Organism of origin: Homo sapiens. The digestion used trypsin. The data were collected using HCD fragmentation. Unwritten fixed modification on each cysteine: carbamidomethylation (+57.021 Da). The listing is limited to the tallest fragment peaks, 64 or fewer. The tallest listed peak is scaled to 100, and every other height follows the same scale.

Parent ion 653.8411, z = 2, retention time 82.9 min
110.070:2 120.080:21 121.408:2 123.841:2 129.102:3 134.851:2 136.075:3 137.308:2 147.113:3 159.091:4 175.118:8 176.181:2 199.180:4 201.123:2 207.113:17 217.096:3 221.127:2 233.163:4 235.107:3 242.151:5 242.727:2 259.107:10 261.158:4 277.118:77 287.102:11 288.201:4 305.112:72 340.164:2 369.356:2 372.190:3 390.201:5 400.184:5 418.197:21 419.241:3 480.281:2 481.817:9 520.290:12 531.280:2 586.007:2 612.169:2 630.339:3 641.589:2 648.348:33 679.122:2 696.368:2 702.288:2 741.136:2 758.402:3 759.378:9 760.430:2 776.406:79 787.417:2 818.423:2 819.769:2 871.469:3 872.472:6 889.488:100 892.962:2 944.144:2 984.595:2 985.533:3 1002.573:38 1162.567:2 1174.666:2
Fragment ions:
175.118  y1 +R
288.201  y2 +L
419.241  y3 +M
520.290  y4 +T
648.348  y5 +Q
776.406  y6 +Q
889.488  y7 +L
1002.573  y8 +L
305.112  b2 +(+42.01)-DF
418.197  b3 +L
531.280  b4 +L
630.339  y5-H2O
758.402  y6-H2O
759.378  y6-NH3
287.102  b2-H2O
400.184  b3-H2O
277.118  a2
390.201  a3
233.163  int. FL-CO
242.151  int. LQ
261.158  int. FL
120.080  imm. F
Likeliest peptide: (+42.01)-DFLLQQTMLR, 0.99
Molecular formula: C58H95N15O17S
Theoretical neutral mass: 1305.6751 Da
Matched intensity: 81%
Backbone bonds with an ion: 8 of 9
Observed mass: 1305.668 Da
Residues the ladder does not order: D1-F2